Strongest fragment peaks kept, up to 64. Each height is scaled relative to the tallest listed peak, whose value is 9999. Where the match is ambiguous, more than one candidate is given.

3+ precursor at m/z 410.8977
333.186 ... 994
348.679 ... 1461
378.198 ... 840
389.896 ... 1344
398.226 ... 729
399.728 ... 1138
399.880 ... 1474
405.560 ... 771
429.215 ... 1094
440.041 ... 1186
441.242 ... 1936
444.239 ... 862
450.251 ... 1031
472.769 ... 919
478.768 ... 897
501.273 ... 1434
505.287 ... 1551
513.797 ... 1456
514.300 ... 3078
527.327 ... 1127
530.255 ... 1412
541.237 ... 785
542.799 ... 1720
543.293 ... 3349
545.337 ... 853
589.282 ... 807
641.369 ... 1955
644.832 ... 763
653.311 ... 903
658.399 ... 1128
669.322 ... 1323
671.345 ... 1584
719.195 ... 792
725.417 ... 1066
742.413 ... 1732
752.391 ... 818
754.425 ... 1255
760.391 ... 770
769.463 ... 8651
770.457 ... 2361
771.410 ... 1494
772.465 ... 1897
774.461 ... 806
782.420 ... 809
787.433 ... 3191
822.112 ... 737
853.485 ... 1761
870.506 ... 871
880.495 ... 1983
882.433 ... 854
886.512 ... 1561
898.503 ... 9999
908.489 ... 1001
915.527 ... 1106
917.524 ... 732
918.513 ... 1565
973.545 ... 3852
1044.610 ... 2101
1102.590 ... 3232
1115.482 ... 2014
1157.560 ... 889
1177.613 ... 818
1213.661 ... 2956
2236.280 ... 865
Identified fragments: 333.186: y2 | 545.337: y4 | 772.465: y6 | 886.512: y7 | 973.545: y8 | 1102.590: y9 | 530.255: b5 | 898.503: b8 | 513.797: b9²⁺ | 527.327: y4-H2O | 478.768: y8-NH3²⁺ | 542.799: y9-H2O²⁺ | 543.293: y9-NH3²⁺ | 669.322: b6-NH3 | 782.420: b7-NH3 | 880.495: b8-H2O | 441.242: b8-NH3²⁺ | 505.287: b9-NH3²⁺ | 870.506: a8 | 429.215: internal-SNAR
Shortlist:
1) KESNARIVKW | confident
Formula: C55H91N17O15
Mass error: -13.6 ppm
Cleavages seen: 8 of 9
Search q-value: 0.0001
Protein's organism: Homo sapiens
Observed mass: 1229.671 Da
Order not shown by the fragments: I7-V8

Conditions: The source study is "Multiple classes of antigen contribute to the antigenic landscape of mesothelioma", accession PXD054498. The biological material was derived from Homo sapiens. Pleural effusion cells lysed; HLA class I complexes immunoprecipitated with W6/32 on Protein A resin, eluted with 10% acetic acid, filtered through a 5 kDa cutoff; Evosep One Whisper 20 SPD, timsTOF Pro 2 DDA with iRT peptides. Conditions of this sample: material: pleural effusion cells; clinical group: epithelioid malignant pleural mesothelioma; extract: HLA class I peptides (W6/32 immunoprecipitation). Digestion: none; peptides measured without protease treatment. Tandem mass spectra were obtained on Bruker Daltonics timsTOF series.